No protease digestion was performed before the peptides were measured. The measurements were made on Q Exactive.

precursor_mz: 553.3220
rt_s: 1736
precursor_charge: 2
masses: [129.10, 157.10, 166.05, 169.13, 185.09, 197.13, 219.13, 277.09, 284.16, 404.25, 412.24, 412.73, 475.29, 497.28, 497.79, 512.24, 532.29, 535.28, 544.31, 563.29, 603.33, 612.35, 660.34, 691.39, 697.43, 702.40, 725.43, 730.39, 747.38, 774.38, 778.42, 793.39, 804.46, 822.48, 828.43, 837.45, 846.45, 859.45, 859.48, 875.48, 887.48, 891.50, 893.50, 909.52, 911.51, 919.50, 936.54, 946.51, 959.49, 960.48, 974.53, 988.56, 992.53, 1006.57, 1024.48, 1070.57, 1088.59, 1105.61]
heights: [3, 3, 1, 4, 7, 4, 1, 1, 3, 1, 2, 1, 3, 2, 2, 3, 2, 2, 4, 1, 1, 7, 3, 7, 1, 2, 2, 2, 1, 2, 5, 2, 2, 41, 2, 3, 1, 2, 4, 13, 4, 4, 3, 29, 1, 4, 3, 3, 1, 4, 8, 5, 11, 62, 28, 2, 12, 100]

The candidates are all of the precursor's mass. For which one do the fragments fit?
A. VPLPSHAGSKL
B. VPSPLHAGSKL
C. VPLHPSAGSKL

It is B, VPSPLHAGSKL. Ion matches (b and y): 9 for A, 11 for B and 9 for C.

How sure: near certain
What each peak is: 404.25 [y4]; 475.29 [y5]; 612.35 [y6]; 725.43 [y7]; 822.48 [y8]; 909.52 [y9]; 1006.57 [y10]; 197.13 [b2]; 284.16 [b3]; 702.40 [b7]; 846.45 [b9]; 891.50 [y9-H2O]; 988.56 [y10-H2O]; 828.43 [b9-H2O]; 169.13 [a2]; 544.31 [prec-H2O++]; 157.10 [internal-PS-CO]; 185.09 [internal-PS]; 532.29 [internal-PSPLH]; 563.29 [internal-PLHAGS]; 603.33 [internal-PSPLHA]